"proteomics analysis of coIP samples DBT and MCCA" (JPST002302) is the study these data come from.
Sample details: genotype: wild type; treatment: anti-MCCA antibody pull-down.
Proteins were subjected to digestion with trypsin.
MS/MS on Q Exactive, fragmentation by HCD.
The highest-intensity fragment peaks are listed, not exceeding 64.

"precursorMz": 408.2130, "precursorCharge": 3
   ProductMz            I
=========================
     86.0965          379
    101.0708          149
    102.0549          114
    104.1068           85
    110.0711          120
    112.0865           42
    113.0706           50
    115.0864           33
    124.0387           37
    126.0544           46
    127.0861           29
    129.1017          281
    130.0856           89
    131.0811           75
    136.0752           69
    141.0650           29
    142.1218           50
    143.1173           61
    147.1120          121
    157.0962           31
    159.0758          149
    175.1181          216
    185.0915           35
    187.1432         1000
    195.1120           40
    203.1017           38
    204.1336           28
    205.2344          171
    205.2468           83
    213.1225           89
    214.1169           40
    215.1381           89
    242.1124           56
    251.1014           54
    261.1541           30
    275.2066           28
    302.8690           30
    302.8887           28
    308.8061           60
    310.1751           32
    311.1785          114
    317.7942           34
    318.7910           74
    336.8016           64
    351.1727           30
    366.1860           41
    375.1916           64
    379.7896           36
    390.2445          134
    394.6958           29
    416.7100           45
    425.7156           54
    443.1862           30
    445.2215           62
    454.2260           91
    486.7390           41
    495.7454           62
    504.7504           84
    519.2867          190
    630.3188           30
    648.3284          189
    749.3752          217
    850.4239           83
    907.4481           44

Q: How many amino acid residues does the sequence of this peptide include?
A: 11 residues.

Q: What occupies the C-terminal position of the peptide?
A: The residue is arginine (R).

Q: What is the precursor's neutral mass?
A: Multiplying (m/z − 1.00728) by 3 gives a neutral mass of 1221.617 Da.

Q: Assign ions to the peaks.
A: 86.0965 [immonium L/I], 102.0549 [immonium E], 112.0865 [immonium R-NH3], 131.0811 [internal TG-CO], 141.0650 [internal TG-H2O], 159.0758 [internal TG], 175.1181 [y1+], 185.0915 [internal TT-H2O], 187.1432 [a2+], 203.1017 [internal TT], 215.1381 [b2+], 366.1860 [y6-H2O++], 375.1916 [y6++], 390.2445 [y3+], 416.7100 [y7-H2O++], 425.7156 [y7++], 445.2215 [y8-H2O++], 454.2260 [y8++], 495.7454 [y9-H2O++], 504.7504 [y9++], 519.2867 [y4+], 630.3188 [y5-H2O+], 648.3284 [y5+], 749.3752 [y6+], 850.4239 [y7+], 907.4481 [y8+]

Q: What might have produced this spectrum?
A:
#1 TLTGTTEESKR - 99%

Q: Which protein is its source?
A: Collagen, type VI, alpha 3 (Col6a3, J3QQ16), residues 218 to 228.

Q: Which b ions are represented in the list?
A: b2.

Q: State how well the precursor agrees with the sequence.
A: The calculated m/z comes out at 408.2140, for an error of -2.4 ppm.